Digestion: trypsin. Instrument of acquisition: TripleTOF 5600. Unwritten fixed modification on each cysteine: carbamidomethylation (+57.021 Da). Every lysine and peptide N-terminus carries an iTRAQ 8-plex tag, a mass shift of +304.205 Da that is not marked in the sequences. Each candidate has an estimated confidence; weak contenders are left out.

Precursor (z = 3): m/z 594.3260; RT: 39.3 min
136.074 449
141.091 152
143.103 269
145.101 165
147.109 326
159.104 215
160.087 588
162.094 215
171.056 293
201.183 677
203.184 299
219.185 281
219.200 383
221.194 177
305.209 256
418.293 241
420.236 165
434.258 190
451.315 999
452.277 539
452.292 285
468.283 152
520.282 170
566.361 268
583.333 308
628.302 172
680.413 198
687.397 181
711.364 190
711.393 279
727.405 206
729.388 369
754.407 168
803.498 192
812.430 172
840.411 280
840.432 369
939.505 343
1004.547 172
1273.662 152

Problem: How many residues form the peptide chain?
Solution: The peptide has 9 residues.

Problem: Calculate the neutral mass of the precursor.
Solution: A neutral mass of 1779.956 Da follows from (m/z − 1.00728) × 3.

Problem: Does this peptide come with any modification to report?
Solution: Negative.

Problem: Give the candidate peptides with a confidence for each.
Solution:
1) FMQEVYLDK, near certain

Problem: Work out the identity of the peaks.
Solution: y1 = 451.315; y2 = 566.361; b1 = 452.277; b2 = 583.333; b3 = 711.393; b4 = 840.432; b5 = 939.505; Y immonium = 136.074

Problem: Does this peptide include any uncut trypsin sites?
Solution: None were missed.

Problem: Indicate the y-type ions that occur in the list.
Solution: y1 and y2.

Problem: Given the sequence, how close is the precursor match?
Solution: Expected m/z 594.3303; deviation -7.2 ppm.

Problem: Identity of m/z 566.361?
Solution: The peak at m/z 566.361 belongs to y2, i.e. the last 2 residues (DK), charge 1+.